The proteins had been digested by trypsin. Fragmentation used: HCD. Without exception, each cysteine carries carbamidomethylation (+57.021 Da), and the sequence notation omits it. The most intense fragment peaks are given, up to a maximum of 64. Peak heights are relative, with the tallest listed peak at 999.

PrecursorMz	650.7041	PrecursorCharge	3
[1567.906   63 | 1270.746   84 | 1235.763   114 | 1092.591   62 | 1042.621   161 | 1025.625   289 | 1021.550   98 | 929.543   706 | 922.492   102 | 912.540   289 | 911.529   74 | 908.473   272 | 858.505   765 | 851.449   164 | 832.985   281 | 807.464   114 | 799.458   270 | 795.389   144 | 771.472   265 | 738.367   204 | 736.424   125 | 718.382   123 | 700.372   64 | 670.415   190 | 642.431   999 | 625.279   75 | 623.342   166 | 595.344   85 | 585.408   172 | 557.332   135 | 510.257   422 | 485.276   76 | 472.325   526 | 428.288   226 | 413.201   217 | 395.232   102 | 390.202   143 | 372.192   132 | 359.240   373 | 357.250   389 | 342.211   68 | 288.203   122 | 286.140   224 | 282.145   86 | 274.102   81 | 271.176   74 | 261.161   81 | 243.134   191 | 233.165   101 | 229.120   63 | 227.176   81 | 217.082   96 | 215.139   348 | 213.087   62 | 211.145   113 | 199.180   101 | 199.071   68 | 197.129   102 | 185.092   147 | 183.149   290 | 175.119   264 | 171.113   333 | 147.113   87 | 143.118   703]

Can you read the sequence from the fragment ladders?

The neutral mass is 1949.090 Da for the 3+ precursor at m/z 650.7041.

y series, reading in from the C-terminus, initial value water plus a proton (19.018):
y1 175.119: +156.101 = R
y2 288.203: +113.084 = L/I
y3 359.240: +71.037 = A
y4 472.325: +113.085 = L/I
y5 585.408: +113.083 = L/I
y6 642.431: +57.023 = G
y7 771.472: +129.041 = E
y8 858.505: +87.033 = S
y9 929.543: +71.038 = A
y10 1042.621: +113.078 = L/I
y12 1270.746: +228.125 = a gap that may be D + L/I, or E + V (this step gives no order)
y? 1567.906: +297.160 = a gap that this step does not resolve
How far from the last y ion to MH+? 382.19 = a gap that this step does not resolve

In the b series, reading runs from the N-terminus and begins at a proton (1.007):
b2 171.113: +170.106 = a gap that may be A + V, or G + L/I (this step gives no order)
b3 286.140: +115.027 = D
b? 795.389: +509.249 = a gap that this step does not resolve
b? 908.473: +113.084 = L/I
b? 1021.550: +113.077 = L/I
b? 1092.591: +71.041 = A

Between the cleavages of b 286.140 and y 1567.906, by the precursor mass: 97.06 = P
Between the cleavages of b 795.389 and y 1270.746, by the precursor mass: 115.03 = D

These steps get as far as <gap 170.106>DP<gap 297.160>DLLASEGLLALR, leaving the gaps open. L is written for L/I.

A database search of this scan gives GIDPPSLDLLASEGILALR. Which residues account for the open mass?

- GI: calculated 170.106, observed 170.106
- PSL: calculated 297.169, observed 297.160
The peptide's calculated mass is 1949.083 Da.

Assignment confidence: confident
Peaks accounted for: 642.43 y6, 858.51 y8, 929.54 y9, 143.12 a2, 472.33 y4, 510.26 PPSLD internal, 359.24 y3, 171.11 b2, 832.99 y16²⁺, 908.47 b9, 771.47 y7, 175.12 y1, 286.14 b3, 413.20 PSLD internal, 585.41 y5, 623.34 PPSLDL internal, 1042.62 y10, 185.09 PS internal, 795.39 b8, 288.20 y2, 395.23 PPSL internal, 199.18 LL-CO internal, 1021.55 b10, 217.08 SE internal, 282.15 PPS internal, 1270.75 y12, 274.10 SEG internal, 227.18 LL internal, 271.18 y2-NH3, 911.53 y9-H2O, 199.07 SE-H2O internal, 342.21 y3-NH3, 229.12 ID internal, 1567.91 y15, 213.09 DP internal, 1092.59 b11